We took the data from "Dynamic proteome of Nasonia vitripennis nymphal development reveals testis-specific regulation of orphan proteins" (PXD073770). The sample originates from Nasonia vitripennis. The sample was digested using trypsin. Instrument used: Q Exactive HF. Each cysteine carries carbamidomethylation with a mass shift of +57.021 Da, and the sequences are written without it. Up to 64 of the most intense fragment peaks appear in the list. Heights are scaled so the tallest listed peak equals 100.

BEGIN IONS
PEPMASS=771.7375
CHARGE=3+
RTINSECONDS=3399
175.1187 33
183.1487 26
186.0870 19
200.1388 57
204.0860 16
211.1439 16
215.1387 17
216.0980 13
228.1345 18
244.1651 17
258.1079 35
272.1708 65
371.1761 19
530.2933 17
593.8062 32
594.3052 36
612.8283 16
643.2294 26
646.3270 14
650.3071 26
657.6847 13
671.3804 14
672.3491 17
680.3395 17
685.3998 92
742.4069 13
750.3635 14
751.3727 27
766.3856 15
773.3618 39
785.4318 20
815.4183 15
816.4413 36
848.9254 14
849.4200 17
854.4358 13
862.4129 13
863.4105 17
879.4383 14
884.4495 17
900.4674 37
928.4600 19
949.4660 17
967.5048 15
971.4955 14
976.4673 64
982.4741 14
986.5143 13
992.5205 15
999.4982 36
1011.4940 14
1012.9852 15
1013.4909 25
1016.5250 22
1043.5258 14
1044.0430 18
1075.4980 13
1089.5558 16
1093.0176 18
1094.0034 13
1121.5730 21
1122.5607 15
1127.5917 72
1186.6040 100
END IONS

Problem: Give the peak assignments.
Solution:
y1 +R: 175.12
y7: 685.40
y8 +M: 816.44
y9 +C: 976.47
y10 +I: 1089.56
y11 +P: 1186.60
y11²⁺: 593.81
y18³⁺: 657.68
y19²⁺ +D: 1043.53
b2 +NI: 228.13
b5 +DFR: 646.33
b8 +PAN: 928.46
b9 +A: 999.50
b10 +K: 1127.59
b11²⁺ +P: 612.83
b9-NH3: 982.47
b15-H2O²⁺: 854.44
a2: 200.14
a8: 900.47
int PI-CO: 183.15
int AN: 186.09
int PI: 211.14
int PIC: 371.18
y11²⁺ M+1: 594.31

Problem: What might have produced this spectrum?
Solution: NIDFRPANAKPICMPIGTAAR (0.99)